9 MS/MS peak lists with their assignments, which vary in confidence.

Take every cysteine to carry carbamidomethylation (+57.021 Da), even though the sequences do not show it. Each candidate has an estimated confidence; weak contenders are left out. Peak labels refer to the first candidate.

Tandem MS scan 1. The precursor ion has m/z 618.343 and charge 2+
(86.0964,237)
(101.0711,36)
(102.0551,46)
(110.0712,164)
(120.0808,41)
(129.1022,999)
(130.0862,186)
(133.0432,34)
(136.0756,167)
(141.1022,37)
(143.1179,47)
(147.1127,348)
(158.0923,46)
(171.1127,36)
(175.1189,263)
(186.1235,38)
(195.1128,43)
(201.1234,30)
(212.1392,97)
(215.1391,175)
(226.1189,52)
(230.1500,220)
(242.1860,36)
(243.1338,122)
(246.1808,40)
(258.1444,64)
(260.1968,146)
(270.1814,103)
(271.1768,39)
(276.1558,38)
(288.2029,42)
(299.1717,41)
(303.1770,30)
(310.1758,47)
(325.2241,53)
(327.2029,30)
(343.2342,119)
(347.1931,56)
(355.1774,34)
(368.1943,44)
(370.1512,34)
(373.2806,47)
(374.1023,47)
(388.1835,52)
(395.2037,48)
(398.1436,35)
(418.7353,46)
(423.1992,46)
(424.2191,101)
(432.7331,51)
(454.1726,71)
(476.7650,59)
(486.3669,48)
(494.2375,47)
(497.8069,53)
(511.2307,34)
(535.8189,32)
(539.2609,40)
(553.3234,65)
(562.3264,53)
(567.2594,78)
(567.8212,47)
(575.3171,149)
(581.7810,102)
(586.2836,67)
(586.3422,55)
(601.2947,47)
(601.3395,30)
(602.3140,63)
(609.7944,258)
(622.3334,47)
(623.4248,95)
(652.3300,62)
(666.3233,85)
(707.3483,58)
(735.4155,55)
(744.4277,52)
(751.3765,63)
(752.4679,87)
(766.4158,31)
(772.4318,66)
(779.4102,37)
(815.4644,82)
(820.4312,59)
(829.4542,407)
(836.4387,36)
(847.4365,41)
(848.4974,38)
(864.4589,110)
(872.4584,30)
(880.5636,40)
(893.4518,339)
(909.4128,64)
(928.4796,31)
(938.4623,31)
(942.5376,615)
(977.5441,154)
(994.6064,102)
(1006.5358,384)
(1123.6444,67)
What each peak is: none made
Hits: no confident match
Observed mass: 1234.671 Da

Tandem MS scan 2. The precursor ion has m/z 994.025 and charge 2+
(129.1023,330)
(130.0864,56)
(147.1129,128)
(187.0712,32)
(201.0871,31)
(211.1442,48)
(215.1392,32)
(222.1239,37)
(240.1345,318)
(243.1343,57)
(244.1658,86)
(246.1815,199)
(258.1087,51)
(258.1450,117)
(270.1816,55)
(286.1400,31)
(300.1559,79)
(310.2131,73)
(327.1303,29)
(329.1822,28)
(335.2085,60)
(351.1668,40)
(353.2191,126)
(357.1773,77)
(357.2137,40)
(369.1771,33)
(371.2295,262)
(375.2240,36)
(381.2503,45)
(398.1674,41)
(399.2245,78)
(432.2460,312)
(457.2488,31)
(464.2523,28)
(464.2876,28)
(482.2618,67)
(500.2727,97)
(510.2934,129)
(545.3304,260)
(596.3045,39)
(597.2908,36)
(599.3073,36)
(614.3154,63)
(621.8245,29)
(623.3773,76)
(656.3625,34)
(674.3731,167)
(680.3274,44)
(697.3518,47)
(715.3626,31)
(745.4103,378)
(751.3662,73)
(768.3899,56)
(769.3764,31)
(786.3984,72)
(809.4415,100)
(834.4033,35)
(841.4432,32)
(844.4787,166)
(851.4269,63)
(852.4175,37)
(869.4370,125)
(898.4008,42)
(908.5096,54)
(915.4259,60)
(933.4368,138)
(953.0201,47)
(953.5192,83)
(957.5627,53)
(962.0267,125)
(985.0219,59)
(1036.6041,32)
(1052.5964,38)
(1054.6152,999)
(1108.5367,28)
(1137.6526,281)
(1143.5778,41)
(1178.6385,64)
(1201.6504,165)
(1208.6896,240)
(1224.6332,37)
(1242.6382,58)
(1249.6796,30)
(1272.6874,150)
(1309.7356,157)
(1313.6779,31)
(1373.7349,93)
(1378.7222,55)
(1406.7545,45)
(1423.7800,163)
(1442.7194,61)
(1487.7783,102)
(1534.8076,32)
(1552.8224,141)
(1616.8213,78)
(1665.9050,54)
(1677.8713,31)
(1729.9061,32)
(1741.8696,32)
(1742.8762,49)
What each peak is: y1-H2O = 129.10 | y1-NH3 = 130.09 | y1 = 147.11 | internal GE = 187.07 | internal AE = 201.09 | internal PL = 211.14 | internal LE-CO = 215.14 | b2-H2O = 240.13 | internal LE = 243.13 | y2 = 246.18 | b2 = 258.15 | internal GEV = 286.14 | internal VAE = 300.16 | internal PLV = 310.21 | b3-H2O = 353.22 | internal LEN = 357.18 | y3-H2O = 357.21 | b3 = 371.23 | y3 = 375.22 | internal PLVA = 381.25 | internal IGEV = 399.22 | y4 = 432.25 | internal M(+15.99)PLV = 457.25 | b4-H2O = 482.26 | b4 = 500.27 | internal PLVAE = 510.29 | y5 = 545.33 | b5-H2O = 596.30 | b5-NH3 = 597.29 | b5 = 614.32 | b11 2+ = 621.82 | internal PLVAEI = 623.38 | y6-H2O = 656.36 | y6 = 674.37 | b6-H2O = 697.35 | b6 = 715.36 | y7 = 745.41 | b7-H2O = 768.39 | b7-NH3 = 769.38 | b7 = 786.40 | y8 = 844.48 | b8-CH4SO = 869.44 | b8-H2O = 915.43 | b8 = 933.44 | y9 = 957.56 | precursor-CH4SO 2+ = 962.03 | precursor-H2O 2+ = 985.02 | y10-H2O = 1036.60 | y10 = 1054.62 | y11-CH4SO = 1137.65 | b10 = 1143.58 | b11-CH4SO = 1178.64 | y11 = 1201.65 | y12-CH4SO = 1208.69 | b11-H2O = 1224.63 | b11 = 1242.64 | b12-CH4SO = 1249.68 | y12 = 1272.69 | y13-CH4SO = 1309.74 | b12 = 1313.68 | y13 = 1373.73 | b13-CH4SO = 1378.72 | y14-CH4SO = 1423.78 | b13 = 1442.72 | y14 = 1487.78 | y15-CH4SO = 1552.82 | y15 = 1616.82 | y16-CH4SO = 1665.91 | b16-CH4SO = 1677.87 | y16 = 1729.91 | b16 = 1741.87 | b16 13C = 1742.88
Hits:
* EKLENTAM(+15.99)PLVAEIGEVK (firm, 99%)
Calculated monoisotopic mass: 1986.0343 Da
Matched intensity: 86%
Observed mass: 1986.035 Da
Order not shown by the fragments: E1-K2

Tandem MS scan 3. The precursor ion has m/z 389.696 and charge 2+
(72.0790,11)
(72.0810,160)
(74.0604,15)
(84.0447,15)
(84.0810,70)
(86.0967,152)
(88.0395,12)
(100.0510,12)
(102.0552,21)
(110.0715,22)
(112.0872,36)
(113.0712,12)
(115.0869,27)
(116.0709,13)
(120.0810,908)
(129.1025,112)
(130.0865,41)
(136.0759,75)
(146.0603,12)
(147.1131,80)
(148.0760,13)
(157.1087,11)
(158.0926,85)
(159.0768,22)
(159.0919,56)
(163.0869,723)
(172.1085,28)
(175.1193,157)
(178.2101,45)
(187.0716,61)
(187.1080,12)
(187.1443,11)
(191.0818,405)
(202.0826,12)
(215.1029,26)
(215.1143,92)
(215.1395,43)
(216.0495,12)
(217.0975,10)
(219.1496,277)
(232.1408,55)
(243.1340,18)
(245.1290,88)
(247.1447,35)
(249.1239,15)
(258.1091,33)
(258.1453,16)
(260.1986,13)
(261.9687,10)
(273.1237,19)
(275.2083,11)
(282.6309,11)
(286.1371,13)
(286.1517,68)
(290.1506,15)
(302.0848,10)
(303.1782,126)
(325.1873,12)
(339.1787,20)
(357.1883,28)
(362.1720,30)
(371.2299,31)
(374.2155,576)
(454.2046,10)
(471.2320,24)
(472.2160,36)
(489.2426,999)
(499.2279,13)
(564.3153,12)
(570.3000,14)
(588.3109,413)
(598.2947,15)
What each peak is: V immonium = 72.08 | D immonium = 88.04 | R-NH3 immonium = 112.09 | F immonium = 120.08 | y1-H2O = 157.11 | y1-NH3 = 158.09 | internal DA-CO = 159.08 | y1 = 175.12 | internal DA = 187.07 | internal VD-CO = 187.11 | internal VD = 215.10 | y2-NH3 = 215.11 | y2 = 232.14 | internal DAA = 258.11 | internal VDA = 286.14 | y3-NH3 = 286.15 | y3 = 303.18 | y4-NH3 = 357.19 | y4 = 374.22 | y5-H2O = 471.23 | y5-NH3 = 472.22 | y5 = 489.24 | y6-H2O = 570.30 | y6 = 588.31
Hits:
* (+42.01)-FVDAAGR selected as M+1 (good, 90%)
Calculated monoisotopic mass: 776.3817 Da
Matched intensity: 59%
Observed mass: 777.377 Da (M+1 peak)
Order not shown by the fragments: none

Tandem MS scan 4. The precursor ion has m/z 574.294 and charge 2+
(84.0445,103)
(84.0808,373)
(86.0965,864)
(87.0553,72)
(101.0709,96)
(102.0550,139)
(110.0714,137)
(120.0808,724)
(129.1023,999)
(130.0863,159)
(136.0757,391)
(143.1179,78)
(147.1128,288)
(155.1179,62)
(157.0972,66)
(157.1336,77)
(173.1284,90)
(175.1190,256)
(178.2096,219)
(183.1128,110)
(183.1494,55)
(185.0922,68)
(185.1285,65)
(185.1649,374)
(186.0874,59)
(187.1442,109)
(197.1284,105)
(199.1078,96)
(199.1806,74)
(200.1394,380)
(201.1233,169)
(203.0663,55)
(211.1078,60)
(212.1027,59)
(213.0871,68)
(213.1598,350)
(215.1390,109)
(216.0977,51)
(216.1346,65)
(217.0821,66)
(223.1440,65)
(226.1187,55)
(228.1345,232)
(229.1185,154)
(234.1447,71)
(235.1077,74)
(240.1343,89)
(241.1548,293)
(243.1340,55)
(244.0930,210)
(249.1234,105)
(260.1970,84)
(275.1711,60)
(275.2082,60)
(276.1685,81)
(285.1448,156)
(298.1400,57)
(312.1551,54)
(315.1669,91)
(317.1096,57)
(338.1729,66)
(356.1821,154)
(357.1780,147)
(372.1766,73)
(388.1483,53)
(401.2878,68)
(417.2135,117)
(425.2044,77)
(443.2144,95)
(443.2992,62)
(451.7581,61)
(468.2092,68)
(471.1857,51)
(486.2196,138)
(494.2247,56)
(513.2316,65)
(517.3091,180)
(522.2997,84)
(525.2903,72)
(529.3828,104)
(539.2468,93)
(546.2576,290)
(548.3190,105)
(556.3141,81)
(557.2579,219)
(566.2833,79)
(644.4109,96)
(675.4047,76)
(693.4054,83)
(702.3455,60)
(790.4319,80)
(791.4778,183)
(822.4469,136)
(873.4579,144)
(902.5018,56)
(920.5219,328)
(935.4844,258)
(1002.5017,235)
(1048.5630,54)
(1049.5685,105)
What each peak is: E-H2O immonium = 84.04 | K-NH3 immonium = 84.08 | L/I immonium = 86.10 | a1 = 101.07 | E immonium = 102.06 | y1-H2O = 129.10 | y1-NH3 = 130.09 | y1 = 147.11 | a2 = 216.10 | b2 = 244.09 | b3 = 357.18 | b4-H2O = 468.21 | b4 = 486.22 | b5-H2O = 539.25 | b5 = 557.26 | y9-NH3 = 1002.50
Hits:
* QN(+0.98)IEATELTK (good, 95%)
Calculated monoisotopic mass: 1146.5768 Da
Matched intensity: 29%
Observed mass: 1146.573 Da
Order not shown by the fragments: Q1-N2, T6-T9

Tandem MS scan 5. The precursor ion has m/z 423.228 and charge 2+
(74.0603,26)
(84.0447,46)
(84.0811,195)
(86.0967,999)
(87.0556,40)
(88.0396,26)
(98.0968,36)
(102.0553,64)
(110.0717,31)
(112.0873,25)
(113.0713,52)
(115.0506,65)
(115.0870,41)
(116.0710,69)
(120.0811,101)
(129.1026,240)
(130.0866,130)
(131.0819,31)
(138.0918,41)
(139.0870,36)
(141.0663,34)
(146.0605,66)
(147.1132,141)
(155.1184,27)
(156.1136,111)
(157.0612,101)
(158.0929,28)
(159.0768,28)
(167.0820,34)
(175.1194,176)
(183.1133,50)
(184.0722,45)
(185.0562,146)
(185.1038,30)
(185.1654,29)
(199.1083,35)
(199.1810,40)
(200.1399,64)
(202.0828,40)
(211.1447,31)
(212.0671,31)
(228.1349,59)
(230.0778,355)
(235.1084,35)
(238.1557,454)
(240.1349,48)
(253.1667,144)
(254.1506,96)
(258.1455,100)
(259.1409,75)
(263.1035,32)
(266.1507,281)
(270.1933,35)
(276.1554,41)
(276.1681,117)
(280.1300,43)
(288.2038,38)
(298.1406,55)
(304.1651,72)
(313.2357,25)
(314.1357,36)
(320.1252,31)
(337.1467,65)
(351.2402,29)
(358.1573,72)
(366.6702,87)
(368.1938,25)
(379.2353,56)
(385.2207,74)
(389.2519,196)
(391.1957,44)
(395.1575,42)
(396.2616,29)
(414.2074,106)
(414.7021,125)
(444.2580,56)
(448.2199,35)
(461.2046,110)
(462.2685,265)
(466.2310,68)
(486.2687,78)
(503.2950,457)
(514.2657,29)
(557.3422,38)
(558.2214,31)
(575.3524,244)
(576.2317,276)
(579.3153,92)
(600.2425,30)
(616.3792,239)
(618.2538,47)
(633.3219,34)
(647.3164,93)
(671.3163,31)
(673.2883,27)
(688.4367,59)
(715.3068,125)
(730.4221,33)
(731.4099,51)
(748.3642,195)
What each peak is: T immonium = 74.06 | L/I immonium = 86.10 | a1 = 87.06 | R-NH3 immonium = 112.09 | y1-NH3 = 158.09 | y1 = 175.12 | a2 = 202.08 | b2-H2O = 212.07 | b2 = 230.08 | y2-NH3 = 259.14 | y2 = 276.17 | y3 = 389.25 | y4-NH3 = 486.27 | y4 = 503.30 | y5 = 616.38 | y6 = 731.41
Hits:
* NN(+0.98)INITR (fair, 65%)
* N(+0.98)NINITR (speculative, 30%)
The doubt is over which residue is modified.
Observed mass: 844.441 Da

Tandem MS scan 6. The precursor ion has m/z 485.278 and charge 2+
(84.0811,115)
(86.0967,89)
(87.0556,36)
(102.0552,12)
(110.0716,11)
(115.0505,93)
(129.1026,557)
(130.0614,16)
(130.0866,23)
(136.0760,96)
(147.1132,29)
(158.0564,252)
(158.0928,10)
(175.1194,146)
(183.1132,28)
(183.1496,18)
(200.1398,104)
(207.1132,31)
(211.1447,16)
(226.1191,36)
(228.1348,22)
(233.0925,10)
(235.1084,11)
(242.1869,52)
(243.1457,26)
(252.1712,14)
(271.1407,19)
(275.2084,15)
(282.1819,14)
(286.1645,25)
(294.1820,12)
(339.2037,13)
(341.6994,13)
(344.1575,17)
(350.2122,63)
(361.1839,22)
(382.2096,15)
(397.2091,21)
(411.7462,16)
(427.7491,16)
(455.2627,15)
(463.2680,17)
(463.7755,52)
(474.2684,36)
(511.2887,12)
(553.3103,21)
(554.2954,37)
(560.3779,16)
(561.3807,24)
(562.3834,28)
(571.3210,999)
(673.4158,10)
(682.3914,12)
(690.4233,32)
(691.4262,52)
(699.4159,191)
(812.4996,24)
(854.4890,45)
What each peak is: K-NH3 immonium = 84.08 | L/I immonium = 86.10 | N immonium = 87.06 | y1-NH3 = 158.09 | y1 = 175.12 | internal PL-CO = 183.15 | internal PL = 211.14 | internal IK = 242.19 | internal PLA = 282.18 | y5 2+ = 286.16 | y6-NH3 2+ = 341.70 | y3-NH3 = 344.16 | y6 2+ = 350.21 | y3 = 361.18 | internal PLAD = 397.21 | y4 = 474.27 | y5-H2O = 553.31 | y5-NH3 = 554.30 | y5 = 571.32 | y6-NH3 = 682.39 | y6 = 699.42 | y7 = 812.50
Hits:
* (+42.01)-NIKPLADR selected as M+1 (fair, 70%)
* (+42.01)-N(+0.98)IKPLADR (speculative, 20%)
Deamidation and a 13C precursor both add about 1 Da.
Observed mass: 968.541 Da (M+1 peak)

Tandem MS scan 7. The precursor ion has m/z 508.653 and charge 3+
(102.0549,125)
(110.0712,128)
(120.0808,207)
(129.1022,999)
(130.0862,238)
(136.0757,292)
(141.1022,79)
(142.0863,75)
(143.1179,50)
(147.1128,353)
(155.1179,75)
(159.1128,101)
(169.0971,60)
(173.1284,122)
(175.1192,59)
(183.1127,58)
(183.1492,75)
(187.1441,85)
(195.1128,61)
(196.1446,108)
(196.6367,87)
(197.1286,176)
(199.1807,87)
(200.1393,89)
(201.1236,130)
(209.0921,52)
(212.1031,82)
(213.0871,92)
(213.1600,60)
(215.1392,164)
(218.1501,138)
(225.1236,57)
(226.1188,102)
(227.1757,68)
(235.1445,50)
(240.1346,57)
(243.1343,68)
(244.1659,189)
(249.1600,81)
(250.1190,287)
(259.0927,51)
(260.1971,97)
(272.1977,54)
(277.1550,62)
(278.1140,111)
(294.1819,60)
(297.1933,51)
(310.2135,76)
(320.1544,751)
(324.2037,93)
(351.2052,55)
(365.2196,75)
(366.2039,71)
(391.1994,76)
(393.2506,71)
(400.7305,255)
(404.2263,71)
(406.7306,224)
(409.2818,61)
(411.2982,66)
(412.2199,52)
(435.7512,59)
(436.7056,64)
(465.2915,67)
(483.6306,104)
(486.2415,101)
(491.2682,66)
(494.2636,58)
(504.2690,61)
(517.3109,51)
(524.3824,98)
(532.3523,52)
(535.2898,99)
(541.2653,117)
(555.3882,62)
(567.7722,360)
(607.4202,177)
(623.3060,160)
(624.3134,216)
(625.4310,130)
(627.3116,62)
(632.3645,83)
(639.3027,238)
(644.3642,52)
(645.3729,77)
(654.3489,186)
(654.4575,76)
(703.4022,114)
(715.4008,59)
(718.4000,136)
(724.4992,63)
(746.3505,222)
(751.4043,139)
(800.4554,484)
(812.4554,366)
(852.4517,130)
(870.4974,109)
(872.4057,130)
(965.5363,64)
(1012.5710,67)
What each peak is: none made
Hits: unidentified
Observed mass: 1522.937 Da

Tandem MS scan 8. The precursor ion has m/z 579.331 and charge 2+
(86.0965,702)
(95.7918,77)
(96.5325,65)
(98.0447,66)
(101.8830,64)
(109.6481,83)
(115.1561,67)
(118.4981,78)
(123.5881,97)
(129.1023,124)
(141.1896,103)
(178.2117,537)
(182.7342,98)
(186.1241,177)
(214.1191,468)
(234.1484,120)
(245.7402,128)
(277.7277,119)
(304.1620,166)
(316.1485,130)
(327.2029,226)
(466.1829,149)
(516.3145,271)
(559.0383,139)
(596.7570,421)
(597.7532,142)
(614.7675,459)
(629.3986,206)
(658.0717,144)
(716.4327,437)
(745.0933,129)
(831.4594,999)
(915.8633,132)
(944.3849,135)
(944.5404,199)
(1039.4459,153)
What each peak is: L/I immonium = 86.10 | y2 = 304.16 | internal IDS = 316.15 | y4 = 516.31 | y5 = 629.40 | y6 = 716.43 | y7 = 831.46 | y8 = 944.54
Hits:
* (+42.01)-GLIDSILVRE selected as M+1 (good, 90%)
Calculated monoisotopic mass: 1155.6499 Da
Matched intensity: 40%
Observed mass: 1156.647 Da (M+1 peak)
Order not shown by the fragments: G1-L2, L7-V8, R9-E10

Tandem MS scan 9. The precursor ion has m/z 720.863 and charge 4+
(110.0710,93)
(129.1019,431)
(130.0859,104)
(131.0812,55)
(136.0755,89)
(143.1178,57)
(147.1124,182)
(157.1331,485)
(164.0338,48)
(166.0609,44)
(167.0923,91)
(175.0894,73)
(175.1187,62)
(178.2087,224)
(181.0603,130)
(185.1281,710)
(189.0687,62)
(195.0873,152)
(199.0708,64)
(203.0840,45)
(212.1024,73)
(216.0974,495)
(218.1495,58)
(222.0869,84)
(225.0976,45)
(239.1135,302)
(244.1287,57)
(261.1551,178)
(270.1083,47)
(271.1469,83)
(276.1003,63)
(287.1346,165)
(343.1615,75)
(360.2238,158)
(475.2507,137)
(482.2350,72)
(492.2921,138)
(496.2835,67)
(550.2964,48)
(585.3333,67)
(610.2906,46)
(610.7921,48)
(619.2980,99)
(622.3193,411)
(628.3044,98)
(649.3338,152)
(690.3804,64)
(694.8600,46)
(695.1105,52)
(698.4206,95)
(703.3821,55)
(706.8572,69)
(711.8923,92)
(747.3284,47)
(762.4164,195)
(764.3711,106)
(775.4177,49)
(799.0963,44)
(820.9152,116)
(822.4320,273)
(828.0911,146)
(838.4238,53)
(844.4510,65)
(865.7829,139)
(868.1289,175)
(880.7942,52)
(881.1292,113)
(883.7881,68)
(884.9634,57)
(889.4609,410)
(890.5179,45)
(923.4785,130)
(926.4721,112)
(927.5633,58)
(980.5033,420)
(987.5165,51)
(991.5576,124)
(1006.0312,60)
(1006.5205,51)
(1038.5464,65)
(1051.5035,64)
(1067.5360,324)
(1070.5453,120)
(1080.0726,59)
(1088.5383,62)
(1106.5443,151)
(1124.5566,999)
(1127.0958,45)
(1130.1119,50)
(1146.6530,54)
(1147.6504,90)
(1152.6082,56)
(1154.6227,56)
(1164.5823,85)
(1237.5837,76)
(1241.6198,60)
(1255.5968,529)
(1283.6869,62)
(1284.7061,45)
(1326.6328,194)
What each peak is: none made
Hits: none found
Observed mass: 2879.423 Da

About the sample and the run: The biological material was derived from Borreliella burgdorferi.